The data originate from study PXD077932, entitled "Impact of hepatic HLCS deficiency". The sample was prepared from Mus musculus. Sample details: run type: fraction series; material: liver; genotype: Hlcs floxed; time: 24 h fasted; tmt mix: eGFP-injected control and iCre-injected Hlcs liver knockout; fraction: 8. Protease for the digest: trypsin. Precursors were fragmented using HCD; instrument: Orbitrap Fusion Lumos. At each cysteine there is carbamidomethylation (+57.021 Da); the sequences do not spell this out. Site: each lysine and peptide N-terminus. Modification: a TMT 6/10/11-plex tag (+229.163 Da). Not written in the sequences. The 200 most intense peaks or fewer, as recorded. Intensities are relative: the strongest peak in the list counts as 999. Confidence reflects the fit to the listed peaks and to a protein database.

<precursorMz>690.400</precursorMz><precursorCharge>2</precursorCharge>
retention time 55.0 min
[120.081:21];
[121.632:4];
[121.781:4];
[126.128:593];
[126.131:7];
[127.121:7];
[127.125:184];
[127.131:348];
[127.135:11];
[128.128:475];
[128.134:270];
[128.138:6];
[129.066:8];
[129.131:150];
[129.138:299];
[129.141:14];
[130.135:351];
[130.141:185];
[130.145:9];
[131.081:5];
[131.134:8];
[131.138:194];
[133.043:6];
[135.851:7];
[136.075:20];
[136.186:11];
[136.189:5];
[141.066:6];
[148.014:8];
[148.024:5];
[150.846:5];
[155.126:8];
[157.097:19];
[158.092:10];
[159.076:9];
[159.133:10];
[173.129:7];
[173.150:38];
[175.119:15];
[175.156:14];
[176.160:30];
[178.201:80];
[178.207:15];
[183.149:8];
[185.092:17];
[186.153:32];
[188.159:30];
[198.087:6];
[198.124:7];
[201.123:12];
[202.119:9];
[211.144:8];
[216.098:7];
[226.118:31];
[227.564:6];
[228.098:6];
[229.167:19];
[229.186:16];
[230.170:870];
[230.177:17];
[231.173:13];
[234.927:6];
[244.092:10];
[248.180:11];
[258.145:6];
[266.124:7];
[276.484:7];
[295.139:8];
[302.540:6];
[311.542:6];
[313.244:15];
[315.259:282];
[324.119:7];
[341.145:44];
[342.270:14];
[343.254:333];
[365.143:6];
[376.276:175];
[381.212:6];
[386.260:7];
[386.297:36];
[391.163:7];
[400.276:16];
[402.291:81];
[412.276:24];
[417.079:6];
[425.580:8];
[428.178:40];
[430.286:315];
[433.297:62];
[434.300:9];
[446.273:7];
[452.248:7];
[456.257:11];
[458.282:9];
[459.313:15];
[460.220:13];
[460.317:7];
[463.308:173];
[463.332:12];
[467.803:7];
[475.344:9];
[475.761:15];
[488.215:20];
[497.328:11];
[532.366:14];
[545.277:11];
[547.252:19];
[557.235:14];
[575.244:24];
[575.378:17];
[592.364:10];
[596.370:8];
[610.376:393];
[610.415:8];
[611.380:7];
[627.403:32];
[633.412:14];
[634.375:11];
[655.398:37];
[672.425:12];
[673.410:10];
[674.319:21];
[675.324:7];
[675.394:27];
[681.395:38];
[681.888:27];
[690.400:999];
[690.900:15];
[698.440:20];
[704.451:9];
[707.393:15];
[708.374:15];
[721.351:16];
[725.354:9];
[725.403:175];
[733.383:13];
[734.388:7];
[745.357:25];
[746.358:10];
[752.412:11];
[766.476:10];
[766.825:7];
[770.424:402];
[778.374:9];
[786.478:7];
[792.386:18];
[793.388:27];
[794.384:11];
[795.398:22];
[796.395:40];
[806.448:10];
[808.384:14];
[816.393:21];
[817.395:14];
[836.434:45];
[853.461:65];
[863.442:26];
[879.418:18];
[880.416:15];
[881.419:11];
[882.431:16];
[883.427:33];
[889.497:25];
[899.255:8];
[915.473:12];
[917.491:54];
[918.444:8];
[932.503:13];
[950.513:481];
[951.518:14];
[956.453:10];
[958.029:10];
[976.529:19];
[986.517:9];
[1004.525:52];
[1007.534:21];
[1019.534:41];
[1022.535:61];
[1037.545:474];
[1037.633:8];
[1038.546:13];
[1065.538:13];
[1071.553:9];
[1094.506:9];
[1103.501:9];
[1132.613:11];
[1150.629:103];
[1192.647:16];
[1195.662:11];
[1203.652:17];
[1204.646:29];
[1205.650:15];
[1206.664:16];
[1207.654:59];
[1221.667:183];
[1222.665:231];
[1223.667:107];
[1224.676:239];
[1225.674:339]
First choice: ISPQDFSK [firm, 99%]
Formula: C57[13C]8H104N12[15N]2O18; Intensity explained: 75%; Cleavages seen: 7 of 7; From protein: Alcohol dehydrogenase class-3 (Adh5, P28474); Protein's organism: Mus musculus; Precursor neutral mass: 1378.785 Da
Fragment matches: {"120.081": "Imm-F", "126.128": "tag reporter", "126.131": "tag reporter", "127.121": "tag reporter", "127.125": "tag reporter", "127.131": "tag reporter", "127.135": "tag reporter", "128.128": "tag reporter", "128.134": "tag reporter", "128.138": "tag reporter", "129.131": "tag reporter", "129.138": "tag reporter", "129.141": "tag reporter", "130.135": "tag reporter", "130.141": "tag reporter", "130.145": "tag reporter", "131.134": "tag reporter", "131.138": "tag reporter", "157.097": "int. SP-CO", "185.092": "int. SP", "198.124": "int. PQ-CO", "216.098": "int. QD-CO", "226.118": "int. PQ", "230.170": "tag ion", "231.173": "tag ion M+1", "244.092": "int. QD", "315.259": "a1", "341.145": "int. PQD", "343.254": "b1", "376.276": "y1", "391.163": "int. QDF", "402.291": "a2", "412.276": "b2-H2O", "428.178": "int. SPQD", "430.286": "b2", "463.308": "y2", "475.761": "y6²⁺", "488.215": "int. PQDF", "575.244": "int. PQDFS", "592.364": "y3-H2O", "610.376": "y3", "611.380": "y3 M+1", "627.403": "a4", "655.398": "b4", "681.395": "prec-H2O²⁺", "681.888": "prec-NH3²⁺", "690.400": "prec²⁺", "690.900": "prec²⁺ M+1", "707.393": "y4-H2O", "708.374": "y4-NH3", "725.403": "y4", "752.412": "b5-H2O", "770.424": "b5", "836.434": "y5-NH3", "853.461": "y5", "889.497": "a6", "917.491": "b6", "932.503": "y6-H2O", "950.513": "y6", "951.518": "y6 M+1", "976.529": "a7", "986.517": "b7-H2O", "1004.525": "b7", "1019.534": "y7-H2O", "1037.545": "y7", "1038.546": "y7 M+1"}